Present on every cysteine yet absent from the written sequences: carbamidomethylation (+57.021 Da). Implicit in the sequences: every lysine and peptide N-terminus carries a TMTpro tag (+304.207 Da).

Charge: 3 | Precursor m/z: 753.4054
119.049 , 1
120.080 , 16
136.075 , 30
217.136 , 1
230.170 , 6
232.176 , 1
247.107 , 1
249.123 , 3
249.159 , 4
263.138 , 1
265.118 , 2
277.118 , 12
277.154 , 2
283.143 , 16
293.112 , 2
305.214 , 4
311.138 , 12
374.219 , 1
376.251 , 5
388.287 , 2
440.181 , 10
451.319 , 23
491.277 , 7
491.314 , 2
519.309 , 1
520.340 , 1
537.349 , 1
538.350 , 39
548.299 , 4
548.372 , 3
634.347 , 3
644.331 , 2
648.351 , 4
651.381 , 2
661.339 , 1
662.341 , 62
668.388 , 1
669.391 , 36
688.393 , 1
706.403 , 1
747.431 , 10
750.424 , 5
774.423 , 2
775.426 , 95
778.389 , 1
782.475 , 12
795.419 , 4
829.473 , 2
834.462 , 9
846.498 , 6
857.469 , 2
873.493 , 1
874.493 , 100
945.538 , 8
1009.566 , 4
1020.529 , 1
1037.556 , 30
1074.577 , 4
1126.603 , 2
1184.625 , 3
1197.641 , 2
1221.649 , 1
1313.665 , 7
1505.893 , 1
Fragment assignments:
451.319 → y1 +K
538.350 → y2 +S
669.391 → y3 +M
782.475 → y4 +I
945.538 → y5 +Y
1074.577 → y6 +E
1221.649 → y7 +F
376.251 → b1 +A
491.277 → b2 +N(deam)
548.299 → b3 +G
662.341 → b4 +N
775.426 → b5 +L
874.493 → b6 +V
1037.556 → b7 +Y
1184.625 → b8 +F
1313.665 → b9 +E
520.340 → y2-H2O
651.381 → y3-H2O
644.331 → b4-H2O
857.469 → b6-NH3
1020.529 → b7-NH3
634.347 → a4
747.431 → a5
846.498 → a6
1009.566 → a7
249.123 → FE-CO internal
249.159 → YI-CO internal
263.138 → VY internal
265.118 → EY-CO internal
277.118 → FE internal
277.154 → YI internal
283.143 → YF-CO internal
293.112 → EY internal
311.138 → YF internal
440.181 → YFE internal
120.080 → immonium F
136.075 → immonium Y
305.214 → intact tag
Match: AN(deam)GNLVYFEYIMSK (near certain)
Elemental formula: C92[13C]14H162N18[15N]4O29S
Error: -0.3 ppm
Observed mass: 2257.194 Da

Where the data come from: Derived from Mus musculus. Conditions of this sample: material: chondrocytes; extract: total protein (unenriched); fraction: 11. Digestion of the proteins employed trypsin. Mass spectrometer used: Orbitrap Fusion Lumos.